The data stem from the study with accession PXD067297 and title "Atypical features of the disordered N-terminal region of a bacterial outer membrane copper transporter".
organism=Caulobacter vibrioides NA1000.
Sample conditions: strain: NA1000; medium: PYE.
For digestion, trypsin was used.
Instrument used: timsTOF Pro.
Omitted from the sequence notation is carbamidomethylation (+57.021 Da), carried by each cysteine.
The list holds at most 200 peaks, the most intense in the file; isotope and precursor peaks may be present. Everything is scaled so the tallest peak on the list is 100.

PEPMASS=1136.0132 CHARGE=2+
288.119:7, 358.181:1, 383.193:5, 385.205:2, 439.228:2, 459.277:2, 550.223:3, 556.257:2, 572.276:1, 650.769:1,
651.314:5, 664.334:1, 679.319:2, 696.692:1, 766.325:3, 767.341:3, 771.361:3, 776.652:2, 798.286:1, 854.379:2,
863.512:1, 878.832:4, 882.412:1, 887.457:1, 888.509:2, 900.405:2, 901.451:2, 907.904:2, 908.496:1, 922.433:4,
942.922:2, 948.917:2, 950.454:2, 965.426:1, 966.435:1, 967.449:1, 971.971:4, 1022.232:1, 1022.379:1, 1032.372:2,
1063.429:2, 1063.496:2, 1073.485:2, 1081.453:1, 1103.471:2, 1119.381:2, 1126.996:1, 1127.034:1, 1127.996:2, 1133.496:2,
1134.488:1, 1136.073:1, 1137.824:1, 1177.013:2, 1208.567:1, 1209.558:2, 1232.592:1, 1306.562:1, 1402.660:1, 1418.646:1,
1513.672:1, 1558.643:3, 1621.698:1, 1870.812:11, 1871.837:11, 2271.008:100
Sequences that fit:
- DATLGGPTGEYAGDLSDPDTYR | 0.90
Chemical formula: C96H143N25O39
Calculated mass: 2269.9975 Da
Precursor mass error: +6.3 ppm
Intensity explained: 58%
Bond coverage: 9 of 21
Source protein: FkbM methyltransferase family protein (CCNA_01165, A0A0H3C7G3)
Protein positions: 264-285
Residues the ladder does not order: D1-T3, G5-T8, G9-Y11, G13-L15, P18-D19, T20-R22
What each peak is:
  288.119 b3
  383.193 b4-H2O
  439.228 y3
  651.314 y5
  766.325 y6
  1126.996 precursor-H2O^2+
  1133.496 b12
  1209.558 y11
  1418.646 b15
  1558.643 y14
  1870.812 y18
  2271.008 precursor